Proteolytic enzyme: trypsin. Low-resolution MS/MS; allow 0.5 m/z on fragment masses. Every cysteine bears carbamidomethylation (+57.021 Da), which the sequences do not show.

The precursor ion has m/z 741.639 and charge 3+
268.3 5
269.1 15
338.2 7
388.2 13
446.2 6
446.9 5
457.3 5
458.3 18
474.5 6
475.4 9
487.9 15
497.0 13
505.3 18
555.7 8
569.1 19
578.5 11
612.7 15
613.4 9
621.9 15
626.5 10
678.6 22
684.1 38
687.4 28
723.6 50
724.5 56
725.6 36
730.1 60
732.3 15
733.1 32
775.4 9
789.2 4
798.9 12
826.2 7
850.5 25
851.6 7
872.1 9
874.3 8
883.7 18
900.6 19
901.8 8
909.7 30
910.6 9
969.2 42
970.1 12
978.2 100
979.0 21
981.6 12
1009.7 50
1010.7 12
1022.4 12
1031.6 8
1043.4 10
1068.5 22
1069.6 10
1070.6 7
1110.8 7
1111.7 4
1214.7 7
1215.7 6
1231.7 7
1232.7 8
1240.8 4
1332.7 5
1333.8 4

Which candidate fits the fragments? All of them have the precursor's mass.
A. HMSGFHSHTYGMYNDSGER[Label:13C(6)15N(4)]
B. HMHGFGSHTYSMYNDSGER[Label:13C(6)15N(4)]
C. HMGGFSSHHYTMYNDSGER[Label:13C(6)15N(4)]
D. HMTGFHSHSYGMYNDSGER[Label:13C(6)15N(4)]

B

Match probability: 99%
Peak annotations: 458.3 [y4]; 850.5 [y7]; 981.6 [y8]; 1068.5 [y9]; 1231.7 [y10]; 1332.7 [y11]; 909.7 [y16++]; 978.2 [y17++]; 1043.4 [y18++]; 269.1 [b2]; 497.0 [b9++]; 578.5 [b10++]; 621.9 [b11++]; 826.2 [b14++]; 883.7 [b15++]; 872.1 [y15-H2O++]; 900.6 [y16-H2O++]; 969.2 [y17-H2O++]; 388.2 [b3-H2O]; 487.9 [b9-H2O++]; 678.6 [b12-H2O++]; 687.4 [y6 or b12++]; 851.6 [y7 isotope]; 1069.6 [y9 isotope]; 1333.8 [y11 isotope]